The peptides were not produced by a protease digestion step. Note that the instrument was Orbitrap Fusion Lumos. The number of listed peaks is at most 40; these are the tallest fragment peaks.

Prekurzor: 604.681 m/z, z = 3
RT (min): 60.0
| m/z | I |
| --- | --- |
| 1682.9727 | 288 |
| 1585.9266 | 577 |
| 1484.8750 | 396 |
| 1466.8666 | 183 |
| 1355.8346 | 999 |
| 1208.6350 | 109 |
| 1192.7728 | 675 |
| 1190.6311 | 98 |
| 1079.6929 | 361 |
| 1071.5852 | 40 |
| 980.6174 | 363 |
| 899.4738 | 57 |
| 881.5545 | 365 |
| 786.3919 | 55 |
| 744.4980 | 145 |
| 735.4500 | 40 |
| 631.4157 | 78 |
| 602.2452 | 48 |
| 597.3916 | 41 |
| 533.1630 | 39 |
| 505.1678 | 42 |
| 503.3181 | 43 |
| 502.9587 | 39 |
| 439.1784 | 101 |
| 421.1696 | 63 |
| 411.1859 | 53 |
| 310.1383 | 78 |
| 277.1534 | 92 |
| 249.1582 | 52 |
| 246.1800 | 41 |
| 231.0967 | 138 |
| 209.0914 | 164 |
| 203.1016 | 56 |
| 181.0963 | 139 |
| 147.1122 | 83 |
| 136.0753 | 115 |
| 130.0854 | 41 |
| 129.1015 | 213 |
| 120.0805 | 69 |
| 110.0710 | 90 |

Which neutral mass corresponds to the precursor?
1811.021 Da, which is the difference m/z − 1.00728 multiplied by 3.

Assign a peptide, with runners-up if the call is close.
  EPTEYLVVHLKGSLVK [confident]

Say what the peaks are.
110.0710 (imm H) | 129.1015 (y1-H2O) | 130.0854 (y1-NH3) | 136.0753 (imm Y) | 147.1122 (y1) | 203.1016 (int TE-CO) | 209.0914 (b2-H2O) | 231.0967 (int TE) | 246.1800 (y2) | 249.1582 (int YL-CO) | 277.1534 (int YL) | 310.1383 (b3-H2O) | 439.1784 (b4-H2O) | 503.3181 (y5) | 602.2452 (b5-H2O) | 631.4157 (y6) | 744.4980 (y7) | 881.5545 (y8) | 980.6174 (y9) | 1079.6929 (y10) | 1192.7728 (y11) | 1355.8346 (y12) | 1466.8666 (y13-H2O) | 1484.8750 (y13) | 1585.9266 (y14) | 1682.9727 (y15)

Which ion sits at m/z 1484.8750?
m/z 1484.8750 = y13; the last 13 residues (EYLVVHLKGSLVK), charge 1+.

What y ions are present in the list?
y1, y2, y5, y6, y7, y8, y9, y10, y11, y12, y13, y14 and y15.